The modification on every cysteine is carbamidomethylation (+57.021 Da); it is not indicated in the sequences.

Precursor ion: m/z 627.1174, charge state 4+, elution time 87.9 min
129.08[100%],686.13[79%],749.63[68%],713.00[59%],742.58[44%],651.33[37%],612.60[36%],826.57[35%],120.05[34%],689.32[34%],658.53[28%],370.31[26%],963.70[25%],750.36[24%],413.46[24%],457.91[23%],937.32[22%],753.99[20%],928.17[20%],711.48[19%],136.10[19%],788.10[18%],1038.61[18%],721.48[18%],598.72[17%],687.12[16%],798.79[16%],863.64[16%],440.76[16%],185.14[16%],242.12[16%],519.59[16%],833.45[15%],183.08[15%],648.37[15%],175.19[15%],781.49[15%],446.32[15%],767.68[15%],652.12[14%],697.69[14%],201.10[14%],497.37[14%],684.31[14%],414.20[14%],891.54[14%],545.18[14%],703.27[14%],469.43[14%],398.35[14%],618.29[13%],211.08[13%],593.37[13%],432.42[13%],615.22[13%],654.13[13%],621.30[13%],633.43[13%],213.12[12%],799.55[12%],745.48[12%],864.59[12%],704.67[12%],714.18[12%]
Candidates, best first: {"IKQPLAEELLFGKLVHGGEVTVK": "99%"}
Modifications: none; Calculated mass: 2504.4366 Da; Backbone bonds with an ion: 12 of 22; Protein: Clp protease ClpX (clpA, A0A147J5D4); Location: 719-741; Order taken from the database: I1-K2, P4-L5, E8-L9, G12-K13, L14-V15, G17-E19, V20-K23
What each peak is: 446.32 [y4], 689.32 [y7], 826.57 [y8], 1038.61 [y10], 612.60 [y12 2+], 686.13 [y13 2+], 742.58 [y14 2+], 863.64 [y16 2+], 928.17 [y17 2+], 963.70 [y18 2+], 713.00 [y20 3+], 242.12 [b2], 370.31 [b3], 651.33 [b6], 129.08 [y1-H2O], 891.54 [b8-H2O], 120.05 [F immonium]

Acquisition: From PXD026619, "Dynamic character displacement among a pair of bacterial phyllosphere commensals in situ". The study's record names Rhizobium sp. Leaf68 and Sphingomonas sp. Leaf257. Enzyme: trypsin. Instrument used: Orbitrap Fusion. Fragmentation used: HCD. Fragment masses are of low resolution, good to about 0.5 m/z.